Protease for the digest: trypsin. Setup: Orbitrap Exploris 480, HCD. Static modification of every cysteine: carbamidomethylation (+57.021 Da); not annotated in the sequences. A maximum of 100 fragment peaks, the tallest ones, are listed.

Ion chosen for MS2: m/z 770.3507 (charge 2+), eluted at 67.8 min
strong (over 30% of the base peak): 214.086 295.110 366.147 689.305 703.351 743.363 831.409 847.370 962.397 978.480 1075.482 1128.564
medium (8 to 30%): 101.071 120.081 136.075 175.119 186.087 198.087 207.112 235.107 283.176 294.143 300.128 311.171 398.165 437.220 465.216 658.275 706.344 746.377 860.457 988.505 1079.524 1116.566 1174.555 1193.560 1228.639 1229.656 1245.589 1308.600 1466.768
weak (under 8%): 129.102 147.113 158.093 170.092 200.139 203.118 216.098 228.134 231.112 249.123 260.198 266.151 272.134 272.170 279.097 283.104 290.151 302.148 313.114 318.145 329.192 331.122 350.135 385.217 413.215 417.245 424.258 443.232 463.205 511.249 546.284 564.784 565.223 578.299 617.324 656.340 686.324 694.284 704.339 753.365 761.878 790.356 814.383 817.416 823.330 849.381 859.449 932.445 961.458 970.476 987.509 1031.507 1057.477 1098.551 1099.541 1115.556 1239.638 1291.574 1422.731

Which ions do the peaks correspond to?
- 175.12: y1 +R
- 463.21: y3 +CQ
- 689.31: y5 +PE
- 790.36: y6 +T
- 847.37: y7 +G
- 962.40: y8 +D
- 1075.48: y9 +I
- 1174.56: y10 +V
- 1245.59: y11 +A
- 295.11: b2 +FM[Oxidation]
- 366.15: b3 +A
- 465.22: b4 +V
- 578.30: b5 +I
- 158.09: y1-NH3
- 1057.48: y9-H2O
- 231.11: b2-CH4SO
- 302.15: b3-CH4SO
- 437.22: a4
- 318.15: internal M[Oxidation]AV
- 101.07: imm Q
- 120.08: imm F

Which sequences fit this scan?
FM[Oxidation]AVIDGTPECQR
Match confidence: confident

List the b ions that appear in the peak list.
b2, b3, b4 and b5.

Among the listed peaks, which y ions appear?
y1, y3, y5, y6, y7, y8, y9, y10 and y11.

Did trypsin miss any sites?
No site was missed.

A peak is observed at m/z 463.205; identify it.
m/z 463.205 is assigned as y3, that is, the last 3 residues (CQR), charge 1+.